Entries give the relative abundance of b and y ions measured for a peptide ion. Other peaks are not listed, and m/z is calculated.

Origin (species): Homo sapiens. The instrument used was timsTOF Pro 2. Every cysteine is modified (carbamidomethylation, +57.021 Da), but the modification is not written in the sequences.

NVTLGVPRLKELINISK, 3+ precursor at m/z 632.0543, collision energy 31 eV
214.12:326[b2] 315.17:562[b3] 461.27:254[y4] 574.36:247[y5] 584.34:305[b6] 655.91:380[y11 2+]
660.90:423[b12 2+] 687.44:319[y6] 705.45:290[y12 2+] 733.96:348[y13 2+] 790.50:434[y14 2+] 816.48:229[y7]
841.02:1000[y15 2+] 890.56:258[y16 2+] 1078.67:337[b10] 1310.82:384[y11]

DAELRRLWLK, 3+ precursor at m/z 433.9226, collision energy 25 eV
260.20:438[y2] 316.11:533[b3] 371.20:62[b6 2+] 446.28:295[y3] 492.83:557[y7 2+] 520.79:857[b8 2+]
557.35:681[y8 2+] 577.33:595[b9 2+] 585.30:448[b5] 592.87:1000[y9 2+] 854.48:124[b7] 1040.56:362[b8]

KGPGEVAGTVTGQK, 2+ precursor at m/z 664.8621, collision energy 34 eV
433.24:867[y4] 568.31:1000[b6] 639.35:922[b7] 690.38:778[y7] 761.42:711[y8] 860.48:956[y9]
896.48:933[b10] 989.53:956[y10] 997.53:656[b11] 1054.55:111[b12]

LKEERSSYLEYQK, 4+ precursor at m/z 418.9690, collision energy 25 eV
371.23:952[b3] 438.23:1000[y3] 553.80:960[b9 2+] 567.28:736[y4] 618.32:664[b10 2+] 680.36:744[y5]
780.39:552[y12 2+] 830.44:784[b7] 993.50:784[b8] 1106.58:272[b9] 1235.63:576[b10]